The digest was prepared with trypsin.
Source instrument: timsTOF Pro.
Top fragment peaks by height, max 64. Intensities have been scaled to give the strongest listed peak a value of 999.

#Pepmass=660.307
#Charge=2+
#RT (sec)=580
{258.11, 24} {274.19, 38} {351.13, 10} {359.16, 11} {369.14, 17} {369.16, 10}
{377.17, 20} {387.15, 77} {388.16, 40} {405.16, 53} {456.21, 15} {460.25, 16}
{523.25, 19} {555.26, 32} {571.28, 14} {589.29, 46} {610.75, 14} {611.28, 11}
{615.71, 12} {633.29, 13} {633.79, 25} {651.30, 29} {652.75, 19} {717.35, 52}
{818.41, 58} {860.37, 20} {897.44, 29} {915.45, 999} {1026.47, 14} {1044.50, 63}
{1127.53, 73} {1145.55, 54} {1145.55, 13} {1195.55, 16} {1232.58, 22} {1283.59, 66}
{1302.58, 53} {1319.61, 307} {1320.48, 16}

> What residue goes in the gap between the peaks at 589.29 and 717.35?
Gap: 128.06 | Match: glutamine (Q) | Residue mass: 128.06

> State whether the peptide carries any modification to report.
None.

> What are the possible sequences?
SSTEPTQEGEVR
Reliability: 0.99

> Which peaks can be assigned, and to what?
258.11	b3-H2O
274.19	y2
377.17	a4
387.15	b4-H2O
405.16	b4
456.21	internal EPTQ
460.25	y4
571.28	y5-H2O
589.29	y5
651.30	prec-H2O^2+
717.35	y6
818.41	y7
860.37	b8
897.44	y8-H2O
915.45	y8
1026.47	y9-H2O
1044.50	y9
1127.53	y10-H2O
1145.55	y10
1232.58	y11
1319.61	prec

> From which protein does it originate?
SRCR domain-containing protein (LOC110513965, A0A8K9UB00, Oncorhynchus mykiss), residues 30 to 41; the same sequence is also encoded elsewhere (other genes: 1).

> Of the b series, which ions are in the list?
b4 and b8.

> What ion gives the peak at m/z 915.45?
m/z 915.45 = y8; the last 8 residues (PTQEGEVR), charge 1+.